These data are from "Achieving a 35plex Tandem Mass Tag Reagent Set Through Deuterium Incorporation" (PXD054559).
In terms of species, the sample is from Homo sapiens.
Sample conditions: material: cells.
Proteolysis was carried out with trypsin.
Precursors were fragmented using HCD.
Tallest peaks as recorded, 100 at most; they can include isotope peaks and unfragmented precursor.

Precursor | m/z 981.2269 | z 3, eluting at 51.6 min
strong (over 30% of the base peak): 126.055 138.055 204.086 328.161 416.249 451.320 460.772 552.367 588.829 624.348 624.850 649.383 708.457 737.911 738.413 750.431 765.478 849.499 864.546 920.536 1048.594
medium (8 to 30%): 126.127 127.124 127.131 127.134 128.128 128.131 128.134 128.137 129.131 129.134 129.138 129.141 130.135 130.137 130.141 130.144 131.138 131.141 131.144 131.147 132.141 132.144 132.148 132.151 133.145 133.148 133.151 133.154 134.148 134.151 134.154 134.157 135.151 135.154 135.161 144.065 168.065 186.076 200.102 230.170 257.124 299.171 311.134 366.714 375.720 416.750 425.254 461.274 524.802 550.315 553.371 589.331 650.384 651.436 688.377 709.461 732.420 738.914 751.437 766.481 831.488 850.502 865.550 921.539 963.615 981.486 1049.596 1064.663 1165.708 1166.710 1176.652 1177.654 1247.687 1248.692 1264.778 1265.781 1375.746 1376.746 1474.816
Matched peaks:
- 451.32: y1 +K(tmtpro)
- 552.37: y2 +T
- 651.44: y3 +V
- 708.46: y4 +G
- 765.48: y5 +G
- 864.55: y6 +V
- 963.62: y7 +V
- 1064.66: y8 +T
- 1165.71: y9 +T
- 1264.78: y10 +V
- 550.32: b3 +(tmtpro)-SGT
- 649.38: b4 +V
- 750.43: b5 +T
- 849.50: b6 +V
- 920.54: b7 +A
- 1048.59: b8 +Q
- 1176.65: b9 +Q
- 1247.69: b10 +A
- 1375.75: b11 +Q
- 1474.82: b12 +V
- 732.42: b5-18
- 831.49: b6-18
- 138.06: HexNAc fragment oxonium
- 144.07: HexNAc fragment oxonium
- 168.07: HexNAc-2H2O oxonium
- 186.08: HexNAc-H2O oxonium
- 204.09: HexNAc oxonium
- 200.10: int(AQ)
- 257.12: int(QQ)
- 299.17: int(VAQ)
- 328.16: int(AQQ)
- 126.13: reporter
- 127.12: reporter
- 127.13: reporter
- 127.13: reporter
- 128.13: reporter
- 128.13: reporter
- 128.13: reporter
- 128.14: reporter
- 129.13: reporter
- 129.13: reporter
- 129.14: reporter
- 129.14: reporter
- 130.14: reporter
- 130.14: reporter
- 130.14: reporter
- 130.14: reporter
- 131.14: reporter
- 131.14: reporter
- 131.14: reporter
- 131.15: reporter
- 132.14: reporter
- 132.14: reporter
- 132.15: reporter
- 132.15: reporter
- 133.15: reporter
- 133.15: reporter
- 133.15: reporter
- 133.15: reporter
- 134.15: reporter
- 134.15: reporter
- 134.15: reporter
- 134.16: reporter
- 135.15: reporter
- 135.15: reporter
- 135.16: reporter
- 553.37: y2 isotope
- 650.38: b4 isotope
- 709.46: y4 isotope
- 751.44: b5 isotope
- 766.48: y5 isotope
- 850.50: b6 isotope
- 865.55: y6 isotope
- 921.54: b7 isotope
- 1049.60: b8 isotope
- 1166.71: y9 isotope
- 1177.65: b9 isotope
- 1248.69: b10 isotope
- 1265.78: y10 isotope
- 1376.75: b11 isotope
Top hit: (tmtpro)-SGTVTVAQQAQVVTTVVGGVTK(tmtpro) + O-linked sugar of composition HexNAc1 (+203.079 Da) (site open) (confidence 90%)
Precursor neutral mass: 2940.659 Da